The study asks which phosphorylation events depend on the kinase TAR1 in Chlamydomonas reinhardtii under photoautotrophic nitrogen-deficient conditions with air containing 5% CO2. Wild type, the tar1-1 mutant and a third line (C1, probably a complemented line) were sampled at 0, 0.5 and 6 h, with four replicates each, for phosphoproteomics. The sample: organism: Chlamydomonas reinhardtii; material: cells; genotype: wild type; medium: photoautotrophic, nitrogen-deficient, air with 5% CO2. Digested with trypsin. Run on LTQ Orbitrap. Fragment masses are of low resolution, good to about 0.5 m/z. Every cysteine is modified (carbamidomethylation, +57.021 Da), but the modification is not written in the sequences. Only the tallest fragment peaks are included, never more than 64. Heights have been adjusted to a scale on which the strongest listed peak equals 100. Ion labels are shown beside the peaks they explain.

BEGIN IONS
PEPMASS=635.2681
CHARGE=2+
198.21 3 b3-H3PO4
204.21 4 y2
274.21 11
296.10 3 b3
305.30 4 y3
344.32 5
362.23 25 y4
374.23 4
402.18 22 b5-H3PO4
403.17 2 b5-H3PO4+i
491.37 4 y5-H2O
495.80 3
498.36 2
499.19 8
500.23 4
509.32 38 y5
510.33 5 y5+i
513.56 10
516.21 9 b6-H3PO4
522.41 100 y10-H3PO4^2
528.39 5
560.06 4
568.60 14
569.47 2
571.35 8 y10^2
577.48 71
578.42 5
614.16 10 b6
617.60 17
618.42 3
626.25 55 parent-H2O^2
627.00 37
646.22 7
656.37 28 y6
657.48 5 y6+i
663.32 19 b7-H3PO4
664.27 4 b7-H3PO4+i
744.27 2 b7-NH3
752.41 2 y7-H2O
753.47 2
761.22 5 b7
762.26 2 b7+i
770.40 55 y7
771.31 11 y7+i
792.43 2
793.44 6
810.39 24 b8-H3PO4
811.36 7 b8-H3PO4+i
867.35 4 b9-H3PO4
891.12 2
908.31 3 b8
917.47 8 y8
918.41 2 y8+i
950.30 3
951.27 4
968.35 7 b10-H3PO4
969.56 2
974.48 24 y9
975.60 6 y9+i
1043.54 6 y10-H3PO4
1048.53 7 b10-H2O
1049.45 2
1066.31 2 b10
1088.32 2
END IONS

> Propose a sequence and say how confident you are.
1) AGS(ph)GFNFFGTGK | near certain